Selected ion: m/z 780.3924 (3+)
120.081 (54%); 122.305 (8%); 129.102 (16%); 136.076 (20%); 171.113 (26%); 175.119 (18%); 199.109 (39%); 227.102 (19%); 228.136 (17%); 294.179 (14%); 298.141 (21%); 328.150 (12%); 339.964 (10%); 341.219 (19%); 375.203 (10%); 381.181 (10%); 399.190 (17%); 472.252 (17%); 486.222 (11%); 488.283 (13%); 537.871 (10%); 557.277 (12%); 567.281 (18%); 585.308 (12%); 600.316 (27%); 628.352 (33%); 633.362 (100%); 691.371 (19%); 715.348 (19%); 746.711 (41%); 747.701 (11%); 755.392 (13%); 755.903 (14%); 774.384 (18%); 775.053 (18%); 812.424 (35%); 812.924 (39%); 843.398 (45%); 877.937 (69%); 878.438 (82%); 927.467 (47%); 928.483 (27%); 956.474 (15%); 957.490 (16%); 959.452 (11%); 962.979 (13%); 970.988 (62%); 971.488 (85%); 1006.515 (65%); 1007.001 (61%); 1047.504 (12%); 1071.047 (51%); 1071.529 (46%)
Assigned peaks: 175.119 y1, 633.362 y11^2, 755.392 y13^2, 812.424 y14^2, 877.937 y15^2, 927.467 y16^2, 970.988 y17^2, 1006.515 y18^2, 1071.047 y19^2, 746.711 y20^3, 199.109 b2, 328.150 b3, 399.190 b4, 486.222 b5, 381.181 b4-H2O, 567.281 b6-H2O, 171.113 a2, 774.384 parent-H2O^3, 227.102 internal-PE, 228.136 internal-NL, 298.141 internal-PEA, 812.924 y14^2 iso1, 878.438 y15^2 iso1, 971.488 y17^2 iso1
Top hit: TPEASVMNEDPISNLCRPPLR, fairly confident
Theoretical neutral mass: 2338.1410 Da; Precursor error: +6.2 ppm; Backbone bonds with an ion: 10 of 20; Source protein: Torsin-1A-interacting protein 1 (Tor1aip1, Q921T2); Observed mass: 2338.155 Da; Order not shown by the fragments: E9-D10, P11-L20

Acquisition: The sample is from Mus musculus. Sample conditions: material: primary myoblasts; genotype: floxed control (Tnf flox); time: 2 days differentiation; extract: cytoplasmic protein fraction. Cleaved with trypsin. Instrument used: Orbitrap Exploris 480. Fragmentation used: HCD.